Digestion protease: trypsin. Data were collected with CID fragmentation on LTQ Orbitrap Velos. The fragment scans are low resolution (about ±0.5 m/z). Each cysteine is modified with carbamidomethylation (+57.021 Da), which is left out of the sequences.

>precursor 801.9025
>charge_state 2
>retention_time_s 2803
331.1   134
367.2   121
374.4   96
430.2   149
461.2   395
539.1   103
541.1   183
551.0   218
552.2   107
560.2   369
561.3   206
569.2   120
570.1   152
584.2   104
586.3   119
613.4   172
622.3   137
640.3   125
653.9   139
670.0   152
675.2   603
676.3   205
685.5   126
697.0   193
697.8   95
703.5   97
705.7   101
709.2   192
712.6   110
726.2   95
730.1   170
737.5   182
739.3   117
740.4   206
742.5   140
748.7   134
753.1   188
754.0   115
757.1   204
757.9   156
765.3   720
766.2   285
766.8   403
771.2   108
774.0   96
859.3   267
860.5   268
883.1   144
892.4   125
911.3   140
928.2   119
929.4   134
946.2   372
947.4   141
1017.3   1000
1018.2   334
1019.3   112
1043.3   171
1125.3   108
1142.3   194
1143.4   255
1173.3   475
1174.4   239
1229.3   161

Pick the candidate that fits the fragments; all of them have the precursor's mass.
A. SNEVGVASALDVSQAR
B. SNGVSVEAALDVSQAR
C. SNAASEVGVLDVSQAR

The answer is A. The b and y ions that match come to 16 for A, 11 for B and 10 for C.

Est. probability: 99%
Peak identities:
y4	461.2
y5 +V	560.2
y6 +D	675.2
y8 +AL	859.3
y9 +S	946.2
y10 +A	1017.3
y12 +GV	1173.3
b3 +SNE	331.1
b10	928.2
b11 +D	1043.3
b12 +V	1142.3
b13 +S	1229.3
y7-NH3	771.2
b6-NH3	569.2
b8-H2O	726.2
b10-NH3	911.3
b12-NH3	1125.3
b4 or y8^2	430.2
y6 isotope	676.3
y9 isotope	947.4
y10 isotope	1018.2
y12 isotope	1174.4